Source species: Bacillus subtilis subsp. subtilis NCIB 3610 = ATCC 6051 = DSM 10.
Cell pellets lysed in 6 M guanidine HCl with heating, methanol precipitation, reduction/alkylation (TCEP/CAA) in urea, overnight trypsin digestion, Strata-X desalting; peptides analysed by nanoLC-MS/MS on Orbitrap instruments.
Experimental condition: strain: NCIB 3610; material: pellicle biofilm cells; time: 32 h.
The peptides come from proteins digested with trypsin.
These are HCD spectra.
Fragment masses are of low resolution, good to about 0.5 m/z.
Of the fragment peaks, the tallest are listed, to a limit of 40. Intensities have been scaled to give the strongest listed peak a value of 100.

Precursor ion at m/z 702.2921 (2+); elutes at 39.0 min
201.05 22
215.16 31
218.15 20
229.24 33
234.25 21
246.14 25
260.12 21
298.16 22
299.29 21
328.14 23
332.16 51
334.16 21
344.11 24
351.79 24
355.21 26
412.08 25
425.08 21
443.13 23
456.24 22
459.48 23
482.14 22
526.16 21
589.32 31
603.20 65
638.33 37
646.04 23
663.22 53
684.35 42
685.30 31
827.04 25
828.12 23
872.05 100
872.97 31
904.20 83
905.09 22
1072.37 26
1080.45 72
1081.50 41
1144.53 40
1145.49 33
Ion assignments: {"482.14": "y3+", "1072.37": "y8+", "201.05": "b2+", "332.16": "b3+"}
Best candidate: SLMNMSEEC[+57.0215]FR - 0.90
Formula: C56H90N16O20S3
Monoisotopic mass: 1402.5679 Da
Share of listed intensity explained: 9%
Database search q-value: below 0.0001
Protein: Polyketide synthase PksN (pksN, O31782)
Position in protein: 5313-5323
Organism: Bacillus subtilis